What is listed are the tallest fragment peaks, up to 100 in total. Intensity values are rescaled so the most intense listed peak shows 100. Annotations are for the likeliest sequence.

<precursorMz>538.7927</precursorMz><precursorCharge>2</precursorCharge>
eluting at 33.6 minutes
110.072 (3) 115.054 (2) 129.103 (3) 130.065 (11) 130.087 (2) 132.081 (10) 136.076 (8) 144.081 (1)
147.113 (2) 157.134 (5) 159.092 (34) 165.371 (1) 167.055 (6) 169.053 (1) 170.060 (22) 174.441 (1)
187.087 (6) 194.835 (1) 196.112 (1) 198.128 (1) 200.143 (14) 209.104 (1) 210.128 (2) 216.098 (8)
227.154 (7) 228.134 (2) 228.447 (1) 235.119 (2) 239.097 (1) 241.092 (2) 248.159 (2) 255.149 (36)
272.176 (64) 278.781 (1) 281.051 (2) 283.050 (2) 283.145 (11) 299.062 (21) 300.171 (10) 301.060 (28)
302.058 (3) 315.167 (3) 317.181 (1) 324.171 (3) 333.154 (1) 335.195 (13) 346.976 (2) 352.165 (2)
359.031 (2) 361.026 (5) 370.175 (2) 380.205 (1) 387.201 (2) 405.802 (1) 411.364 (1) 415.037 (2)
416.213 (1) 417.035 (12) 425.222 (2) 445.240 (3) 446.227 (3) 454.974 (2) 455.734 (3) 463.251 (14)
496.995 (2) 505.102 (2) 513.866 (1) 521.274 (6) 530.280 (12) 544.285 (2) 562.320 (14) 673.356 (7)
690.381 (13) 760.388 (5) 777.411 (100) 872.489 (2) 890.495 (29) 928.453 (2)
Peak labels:
147.113 y1 +K
248.159 y2 +T
335.195 y3 +S
463.251 y4 +Q
562.320 y5 +V
690.381 y6 +Q
777.411 y7 +S
890.495 y8 +L
300.171 b2 +WL
387.201 b3 +S
129.103 y1-H2O
130.087 y1-NH3
317.181 y3-H2O
445.240 y4-H2O
446.227 y4-NH3
673.356 y6-NH3
760.388 y7-NH3
380.205 y7-H2O 2+
872.489 y8-H2O
272.176 a2
530.280 precursor-NH3 2+
216.098 internal SQ
228.134 internal QV
315.167 internal SQV
416.213 internal VQST
159.092 imm(W)
Peptide call: WLSQVQSTK (secure, 99%)
Mods: none
Precursor mass error: +4.3 ppm
Explained intensity: 56%
Protein match: Protein MEMO1 (MEMO1, Q9Y316)
Protein positions: 31-39
Organism: Homo sapiens
Measured neutral mass: 1075.571 Da

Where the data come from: The sample is from Homo sapiens. For these spectra the fragmentation method was HCD.